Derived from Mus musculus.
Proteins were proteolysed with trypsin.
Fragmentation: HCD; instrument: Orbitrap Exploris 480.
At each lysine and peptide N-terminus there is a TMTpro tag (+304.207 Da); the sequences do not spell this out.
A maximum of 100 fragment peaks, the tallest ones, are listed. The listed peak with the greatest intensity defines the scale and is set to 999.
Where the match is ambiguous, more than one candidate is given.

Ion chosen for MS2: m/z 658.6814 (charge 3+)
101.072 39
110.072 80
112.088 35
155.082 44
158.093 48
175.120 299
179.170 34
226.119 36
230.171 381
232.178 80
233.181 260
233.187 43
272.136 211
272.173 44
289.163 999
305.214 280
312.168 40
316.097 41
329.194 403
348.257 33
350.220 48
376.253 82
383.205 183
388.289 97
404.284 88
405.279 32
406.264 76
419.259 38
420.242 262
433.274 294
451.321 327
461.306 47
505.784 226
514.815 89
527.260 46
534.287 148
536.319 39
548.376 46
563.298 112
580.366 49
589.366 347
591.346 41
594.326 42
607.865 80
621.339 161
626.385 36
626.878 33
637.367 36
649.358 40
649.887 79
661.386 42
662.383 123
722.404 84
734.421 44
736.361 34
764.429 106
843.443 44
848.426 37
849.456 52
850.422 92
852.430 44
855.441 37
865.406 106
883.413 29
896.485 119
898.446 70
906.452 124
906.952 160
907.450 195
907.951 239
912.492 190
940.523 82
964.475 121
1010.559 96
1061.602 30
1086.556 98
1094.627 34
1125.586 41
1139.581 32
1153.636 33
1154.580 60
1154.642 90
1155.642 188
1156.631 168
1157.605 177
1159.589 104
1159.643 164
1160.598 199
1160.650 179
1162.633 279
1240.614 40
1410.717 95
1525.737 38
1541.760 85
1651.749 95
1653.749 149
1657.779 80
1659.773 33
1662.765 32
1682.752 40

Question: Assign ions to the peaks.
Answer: 175.120 [y1] | 289.163 [y2] | 1010.559 [y6] | 505.784 [y6++] | 1125.586 [y7] | 563.298 [y7++] | 1240.614 [y8] | 1410.717 [y10] | 1541.760 [y11] | 433.274 [b1] | 621.339 [b3] | 734.421 [b4] | 849.456 [b5] | 964.475 [b6] | 843.443 [b10++] | 158.093 [y1-NH3] | 272.136 [y2-NH3] | 405.279 [a1] | 536.319 [a2] | 662.383 [int KDN] | 722.404 [int DSSK] | 101.072 [immonium Q] | 112.088 [immonium R-NH3] | 305.214 [intact tag]

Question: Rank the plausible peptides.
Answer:
  QMGIDDSSKDNR | very high

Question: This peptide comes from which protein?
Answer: Adenylate cyclase type 6 (Adcy6, Q01341), residues 598 to 609.

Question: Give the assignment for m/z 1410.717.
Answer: The signal at m/z 1410.717 corresponds to y10, namely the last 10 residues (GIDDSSKDNR), charge 1+.